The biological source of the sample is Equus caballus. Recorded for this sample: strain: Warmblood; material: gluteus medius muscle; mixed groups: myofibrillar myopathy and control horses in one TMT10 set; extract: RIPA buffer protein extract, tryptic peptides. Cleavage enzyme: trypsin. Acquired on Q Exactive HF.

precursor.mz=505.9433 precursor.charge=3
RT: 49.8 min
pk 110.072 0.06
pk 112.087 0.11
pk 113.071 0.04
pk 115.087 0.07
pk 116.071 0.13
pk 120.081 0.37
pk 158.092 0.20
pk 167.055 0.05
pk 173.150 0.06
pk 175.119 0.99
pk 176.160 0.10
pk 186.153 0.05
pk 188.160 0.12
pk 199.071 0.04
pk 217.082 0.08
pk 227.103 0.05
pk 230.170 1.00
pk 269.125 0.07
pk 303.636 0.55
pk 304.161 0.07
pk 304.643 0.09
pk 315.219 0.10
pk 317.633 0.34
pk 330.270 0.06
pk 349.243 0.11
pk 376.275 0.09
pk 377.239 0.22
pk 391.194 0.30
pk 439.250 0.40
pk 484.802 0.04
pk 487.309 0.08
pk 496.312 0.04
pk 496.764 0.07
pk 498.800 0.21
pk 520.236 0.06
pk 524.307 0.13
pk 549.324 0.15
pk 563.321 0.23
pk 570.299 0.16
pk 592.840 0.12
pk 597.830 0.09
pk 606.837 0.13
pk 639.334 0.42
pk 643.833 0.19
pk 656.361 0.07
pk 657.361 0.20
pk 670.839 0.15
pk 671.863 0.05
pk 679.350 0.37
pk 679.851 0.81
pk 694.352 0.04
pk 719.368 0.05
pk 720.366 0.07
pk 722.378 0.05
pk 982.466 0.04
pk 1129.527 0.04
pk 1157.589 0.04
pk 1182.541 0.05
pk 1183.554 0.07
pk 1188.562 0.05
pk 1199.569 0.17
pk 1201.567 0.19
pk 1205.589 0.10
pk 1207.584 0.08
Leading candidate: (+229.16)-FFDK(+229.16)ESER (very high, 99%)
PTMs: a TMT 6/10/11-plex tag on the N-terminus and a TMT 6/10/11-plex tag on K4; Calculated mass: 1514.8135 Da; Mass error: -3.6 ppm; Matched intensity: 50%; Bond coverage: 7 of 7; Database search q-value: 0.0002; Source protein: NAD(P)(+)--arginine ADP-ribosyltransferase (ART3, A0A3Q2HBN1); Residues: 218-225; Taxon: Equus caballus; Measured neutral mass: 1514.808 Da
Ion assignments:
- 175.119: y1
- 304.161: y2
- 391.194: y3
- 520.236: y4
- 439.250: y5++
- 496.764: y6++
- 570.299: y7++
- 377.239: b1
- 524.307: b2
- 639.334: b3
- 498.800: b4++
- 563.321: b5++
- 606.837: b6++
- 158.092: y1-NH3
- 597.830: b6-H2O++
- 349.243: a1
- 496.312: a2
- 112.087: imm. R-NH3
- 120.081: imm. F
- 230.170: tag ion